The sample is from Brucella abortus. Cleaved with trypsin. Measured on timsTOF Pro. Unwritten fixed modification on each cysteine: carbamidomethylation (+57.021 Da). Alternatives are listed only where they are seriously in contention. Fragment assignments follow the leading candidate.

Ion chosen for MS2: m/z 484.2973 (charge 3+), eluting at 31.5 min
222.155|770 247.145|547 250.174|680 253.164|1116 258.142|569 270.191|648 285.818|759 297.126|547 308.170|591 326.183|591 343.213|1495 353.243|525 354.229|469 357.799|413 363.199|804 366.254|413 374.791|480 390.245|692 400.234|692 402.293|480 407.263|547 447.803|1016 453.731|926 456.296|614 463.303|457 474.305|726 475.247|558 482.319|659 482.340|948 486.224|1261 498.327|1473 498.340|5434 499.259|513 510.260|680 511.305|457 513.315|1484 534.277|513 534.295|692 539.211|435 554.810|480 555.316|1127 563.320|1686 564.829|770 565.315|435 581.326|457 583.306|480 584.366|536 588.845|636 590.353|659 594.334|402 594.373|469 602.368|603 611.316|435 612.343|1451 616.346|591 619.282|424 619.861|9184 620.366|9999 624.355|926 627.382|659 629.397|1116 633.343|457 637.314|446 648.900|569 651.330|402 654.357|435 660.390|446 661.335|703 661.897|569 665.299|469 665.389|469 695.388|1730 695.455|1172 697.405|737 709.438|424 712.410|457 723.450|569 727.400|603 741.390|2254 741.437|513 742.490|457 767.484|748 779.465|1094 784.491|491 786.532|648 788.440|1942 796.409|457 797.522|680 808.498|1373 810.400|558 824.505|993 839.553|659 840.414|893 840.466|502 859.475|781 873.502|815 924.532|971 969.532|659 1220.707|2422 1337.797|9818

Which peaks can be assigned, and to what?
  270.191 y2-H2O
  482.340 b4
  498.340 y4
  554.810 y10-NH3 2+
  563.320 y10 2+
  619.861 y11 2+
  620.366 y11 2+ isotope
  627.382 y5
  660.390 y12-H2O 2+
  695.455 a7
  723.450 b7
  824.505 b8
  969.532 y9
  1220.707 y11-H2O
  1337.797 y12

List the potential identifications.
1) LVIRPSGTEPLIR, probability 99%

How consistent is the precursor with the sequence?
Error +2.3 ppm vs. calculated m/z 484.2962.

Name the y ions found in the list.
y4, y5, y9, y10, y11 and y12.

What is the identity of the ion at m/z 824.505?
That's b8 at m/z 824.505, in other words the first 8 residues (LVIRPSGT), charge 1+.